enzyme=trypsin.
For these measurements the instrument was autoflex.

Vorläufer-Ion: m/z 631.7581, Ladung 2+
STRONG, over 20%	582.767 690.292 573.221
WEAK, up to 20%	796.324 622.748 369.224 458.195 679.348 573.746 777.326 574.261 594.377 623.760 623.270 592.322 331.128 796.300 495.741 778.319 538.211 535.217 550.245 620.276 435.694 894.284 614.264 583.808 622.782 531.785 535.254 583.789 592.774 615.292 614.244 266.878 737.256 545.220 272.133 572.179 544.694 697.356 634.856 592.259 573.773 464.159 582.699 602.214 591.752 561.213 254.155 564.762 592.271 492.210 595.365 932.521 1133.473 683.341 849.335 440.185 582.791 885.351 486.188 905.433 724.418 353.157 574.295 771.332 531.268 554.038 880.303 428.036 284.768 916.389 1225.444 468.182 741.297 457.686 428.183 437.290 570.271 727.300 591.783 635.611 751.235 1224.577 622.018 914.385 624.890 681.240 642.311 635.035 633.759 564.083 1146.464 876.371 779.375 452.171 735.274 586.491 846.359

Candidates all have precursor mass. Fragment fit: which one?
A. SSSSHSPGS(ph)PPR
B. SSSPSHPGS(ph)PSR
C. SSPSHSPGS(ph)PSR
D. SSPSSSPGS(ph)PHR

The answer is SSSSHSPGS(ph)PPR, option A. Match counts for b and y ions: 8 for A, 0 for B, 0 for C and 0 for D.

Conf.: very high
Ions assigned: 582.77 -> precursor-H3PO4++ | 690.29 -> y6+ | 573.22 -> b6+ | 796.32 -> b9-H3PO4+ | 622.75 -> precursor-H2O++ | 369.22 -> y3+ | 458.20 -> a5+ | 679.35 -> y7-H3PO4+ | 777.33 -> y7+ | 592.32 -> y6-H3PO4+ | 331.13 -> b4-H2O+ | 495.74 -> y10-H3PO4++ | 894.28 -> b9+ | 544.69 -> b11++ | 492.21 -> y9-H2O++ | 486.19 -> b5+ | 468.18 -> b5-H2O+ | 457.69 -> y8++ | 727.30 -> b8+ | 914.39 -> y8+